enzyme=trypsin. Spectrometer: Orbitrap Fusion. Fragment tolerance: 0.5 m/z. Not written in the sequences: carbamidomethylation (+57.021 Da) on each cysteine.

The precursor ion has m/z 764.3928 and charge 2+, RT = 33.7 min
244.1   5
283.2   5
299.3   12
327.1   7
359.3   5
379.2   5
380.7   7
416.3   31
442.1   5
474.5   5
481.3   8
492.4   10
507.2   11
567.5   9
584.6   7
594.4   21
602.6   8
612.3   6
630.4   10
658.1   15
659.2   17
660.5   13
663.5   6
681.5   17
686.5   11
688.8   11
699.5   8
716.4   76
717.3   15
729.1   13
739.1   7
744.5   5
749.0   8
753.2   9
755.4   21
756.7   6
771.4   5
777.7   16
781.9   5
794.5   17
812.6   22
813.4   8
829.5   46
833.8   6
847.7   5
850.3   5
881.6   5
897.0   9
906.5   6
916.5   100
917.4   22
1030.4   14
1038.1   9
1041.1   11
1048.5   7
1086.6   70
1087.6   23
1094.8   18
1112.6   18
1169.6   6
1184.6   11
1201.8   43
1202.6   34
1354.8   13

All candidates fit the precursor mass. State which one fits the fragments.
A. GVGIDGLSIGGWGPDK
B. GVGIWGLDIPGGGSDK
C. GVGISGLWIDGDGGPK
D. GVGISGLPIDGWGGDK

A. Matched b and y ion counts: 18 for A, 4 for B, 6 for C and 8 for D.

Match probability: 99%
Annotation: y2-18 at 244.1, a4 at 299.3, y3 at 359.3, y4 at 416.3, b6-18 at 481.3, b7-18 at 594.4, b7 at 612.3, y13^2 at 658.1, b8-18 at 681.5, y14^2 at 686.5, b8 at 699.5, y7 at 716.4, y7 isotope at 717.3, p-18^2 at 755.4, b9-18 at 794.5, b9 at 812.6, b9 isotope at 813.4, y8 at 829.5, y9 at 916.5, y9 isotope at 917.4, y11 at 1086.6, y11 isotope at 1087.6, b12 at 1112.6, b13 at 1169.6, y12-17 at 1184.6, y12 at 1201.8, y12 isotope at 1202.6, y14-17 at 1354.8